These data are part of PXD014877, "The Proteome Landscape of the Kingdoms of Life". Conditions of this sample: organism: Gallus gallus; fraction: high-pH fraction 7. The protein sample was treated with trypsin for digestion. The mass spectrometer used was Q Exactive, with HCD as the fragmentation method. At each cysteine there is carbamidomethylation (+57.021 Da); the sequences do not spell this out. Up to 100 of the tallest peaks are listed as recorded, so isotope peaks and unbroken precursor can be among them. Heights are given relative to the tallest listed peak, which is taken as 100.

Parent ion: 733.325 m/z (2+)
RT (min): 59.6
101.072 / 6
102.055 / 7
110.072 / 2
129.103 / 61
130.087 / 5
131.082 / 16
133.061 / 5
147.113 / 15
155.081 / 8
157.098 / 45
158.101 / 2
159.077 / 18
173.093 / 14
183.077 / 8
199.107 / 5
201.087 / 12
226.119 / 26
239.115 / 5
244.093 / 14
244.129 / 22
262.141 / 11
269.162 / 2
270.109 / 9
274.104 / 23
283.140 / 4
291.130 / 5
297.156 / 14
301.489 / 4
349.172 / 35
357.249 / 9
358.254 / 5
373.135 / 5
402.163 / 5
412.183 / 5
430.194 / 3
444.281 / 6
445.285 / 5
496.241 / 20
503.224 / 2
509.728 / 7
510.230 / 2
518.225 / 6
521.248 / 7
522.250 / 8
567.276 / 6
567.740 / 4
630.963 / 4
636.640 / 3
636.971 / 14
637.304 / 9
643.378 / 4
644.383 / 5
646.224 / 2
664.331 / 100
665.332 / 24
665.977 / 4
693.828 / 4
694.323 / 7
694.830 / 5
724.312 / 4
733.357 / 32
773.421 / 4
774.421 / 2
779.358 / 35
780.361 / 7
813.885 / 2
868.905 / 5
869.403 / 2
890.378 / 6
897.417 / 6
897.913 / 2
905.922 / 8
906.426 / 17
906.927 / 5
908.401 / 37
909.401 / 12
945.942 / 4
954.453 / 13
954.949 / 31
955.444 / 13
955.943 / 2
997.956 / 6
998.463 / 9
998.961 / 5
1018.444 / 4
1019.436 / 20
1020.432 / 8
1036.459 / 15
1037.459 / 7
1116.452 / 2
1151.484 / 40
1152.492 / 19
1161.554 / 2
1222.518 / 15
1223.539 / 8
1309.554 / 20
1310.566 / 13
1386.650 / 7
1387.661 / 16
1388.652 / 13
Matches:
1) GVSADQEDPAFSDK (0.99)
Modified residues: none; Chemical formula: C61H92N16O26; Protein match: UBX domain-containing protein 6 (UBXN6, A0A8V1AAH8); Protein's organism: Gallus gallus; Neutral mass: 1464.635 Da
Annotation:
- 101.072: imm(Q)
- 102.055: imm(E)
- 129.103: a2
- 130.087: y1-NH3
- 131.082: int(SA-CO)
- 147.113: y1
- 157.098: b2
- 158.101: b2 M+1
- 159.077: int(SA)
- 226.119: b3-H2O
- 244.093: int(DQ)
- 244.129: b3
- 262.141: y2
- 274.104: int(SAD)
- 297.156: b4-H2O
- 349.172: y3
- 373.135: int(DQE)
- 402.163: int(SADQ)
- 412.183: b5-H2O
- 430.194: b5
- 496.241: y4
- 509.728: y9-H2O^2
- 510.230: y9-H2O^2 M+1
- 518.225: int(PAFSD)
- 567.276: y5
- 567.740: y10-NH3^2
- 664.331: y6
- 665.332: y6 M+1
- 779.358: y7
- 780.361: y7 M+1
- 908.401: y8
- 909.401: y8 M+1
- 1018.444: y9-H2O
- 1019.436: y9-NH3
- 1020.432: y9-NH3 M+1
- 1036.459: y9
- 1037.459: y9 M+1
- 1151.484: y10
- 1152.492: y10 M+1
- 1222.518: y11
- 1309.554: y12
- 1310.566: y12 M+1